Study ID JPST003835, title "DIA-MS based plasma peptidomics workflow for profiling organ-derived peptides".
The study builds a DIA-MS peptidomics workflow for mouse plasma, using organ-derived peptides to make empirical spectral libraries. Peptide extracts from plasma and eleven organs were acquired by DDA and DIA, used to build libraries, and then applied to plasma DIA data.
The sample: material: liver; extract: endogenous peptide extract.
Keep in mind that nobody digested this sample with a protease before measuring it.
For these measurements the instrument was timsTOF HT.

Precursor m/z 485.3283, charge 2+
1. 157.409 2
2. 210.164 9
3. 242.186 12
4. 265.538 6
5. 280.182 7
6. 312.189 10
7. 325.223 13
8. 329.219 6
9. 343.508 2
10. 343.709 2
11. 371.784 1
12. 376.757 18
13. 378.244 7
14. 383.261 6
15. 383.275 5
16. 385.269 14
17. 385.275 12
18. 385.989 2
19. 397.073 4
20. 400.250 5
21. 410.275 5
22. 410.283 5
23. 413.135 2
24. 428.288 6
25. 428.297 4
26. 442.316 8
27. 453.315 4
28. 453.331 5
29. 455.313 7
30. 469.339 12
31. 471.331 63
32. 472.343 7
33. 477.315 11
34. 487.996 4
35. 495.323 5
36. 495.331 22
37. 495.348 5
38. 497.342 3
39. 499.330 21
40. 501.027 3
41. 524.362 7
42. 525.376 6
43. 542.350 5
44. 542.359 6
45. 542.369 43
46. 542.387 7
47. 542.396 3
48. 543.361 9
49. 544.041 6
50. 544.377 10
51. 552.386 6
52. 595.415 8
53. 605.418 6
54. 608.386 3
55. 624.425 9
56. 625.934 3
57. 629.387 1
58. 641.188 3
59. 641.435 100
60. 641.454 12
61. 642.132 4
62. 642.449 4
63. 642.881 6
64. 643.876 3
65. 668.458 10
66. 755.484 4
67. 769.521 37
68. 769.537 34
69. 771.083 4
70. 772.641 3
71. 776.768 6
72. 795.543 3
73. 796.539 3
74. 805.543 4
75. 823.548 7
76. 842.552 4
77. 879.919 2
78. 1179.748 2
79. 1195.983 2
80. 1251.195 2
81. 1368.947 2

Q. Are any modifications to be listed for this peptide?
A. None.

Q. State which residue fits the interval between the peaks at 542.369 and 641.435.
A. Observed difference: 99.066. Matching residue: valine (V). Residue mass: 99.068.

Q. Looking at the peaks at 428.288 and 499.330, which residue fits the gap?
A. The gap equals 71.042 and corresponds to alanine (A), which has a residue mass of 71.037.

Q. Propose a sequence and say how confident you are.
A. SLKVAPKVK 0.99

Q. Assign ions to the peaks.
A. y4 at 471.33, y5 at 542.37, y6 at 641.44, y7 at 769.54, y7 2+ at 385.27, b3 at 329.22, b4 at 428.29, b5 at 499.33, b8 at 823.55, y7-NH3 2+ at 376.76, b3-NH3 at 312.19, b4-H2O at 410.28, b8-H2O at 805.54, a8 at 795.54, internal-LK at 242.19, internal-PKV at 325.22